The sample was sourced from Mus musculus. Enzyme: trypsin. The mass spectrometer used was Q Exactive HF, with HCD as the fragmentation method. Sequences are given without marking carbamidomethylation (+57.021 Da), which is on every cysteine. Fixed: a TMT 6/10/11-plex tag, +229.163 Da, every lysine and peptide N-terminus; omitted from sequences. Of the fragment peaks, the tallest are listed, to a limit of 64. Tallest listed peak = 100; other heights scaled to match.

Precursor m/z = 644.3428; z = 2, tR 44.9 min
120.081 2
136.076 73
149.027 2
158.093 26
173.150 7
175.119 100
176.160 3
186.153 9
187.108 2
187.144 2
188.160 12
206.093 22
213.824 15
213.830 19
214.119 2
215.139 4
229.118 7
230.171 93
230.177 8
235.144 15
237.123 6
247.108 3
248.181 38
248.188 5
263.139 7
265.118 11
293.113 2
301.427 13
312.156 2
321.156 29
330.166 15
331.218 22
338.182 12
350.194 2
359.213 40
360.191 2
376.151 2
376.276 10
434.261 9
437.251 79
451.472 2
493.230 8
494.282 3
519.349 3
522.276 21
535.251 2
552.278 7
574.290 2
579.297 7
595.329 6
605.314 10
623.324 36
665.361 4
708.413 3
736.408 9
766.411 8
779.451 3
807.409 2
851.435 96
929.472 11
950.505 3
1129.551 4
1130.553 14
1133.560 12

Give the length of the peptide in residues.
The peptide is 8 residues long.

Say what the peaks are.
- y1, 175.119
- y2, 338.182
- y3, 437.251
- y4, 552.278
- y5, 665.361
- y6, 766.411
- y7, 929.472
- b1, 359.213
- b2, 522.276
- b3, 623.324
- b4, 736.408
- b5, 851.435
- b6, 950.505
- y1-17, 158.093
- y2-17, 321.156
- y4-17, 535.251
- b3-18, 605.314
- a1, 331.218
- a2, 494.282
- a3, 595.329
- a4, 708.413
- TL-28 internal, 187.144
- TL internal, 215.139
- LD internal, 229.118
- VY-28 internal, 235.144
- YT-28 internal, 237.123
- YT-18 internal, 247.108
- VY internal, 263.139
- YT internal, 265.118
- TLD-18 internal, 312.156
- TLD internal, 330.166
- YTLD internal, 493.230
- Imm-Y, 136.076
- cleaved tag, 230.171

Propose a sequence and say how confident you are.
EYTLDVYR
Reliability: 99%

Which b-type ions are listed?
b1, b2, b3, b4, b5 and b6.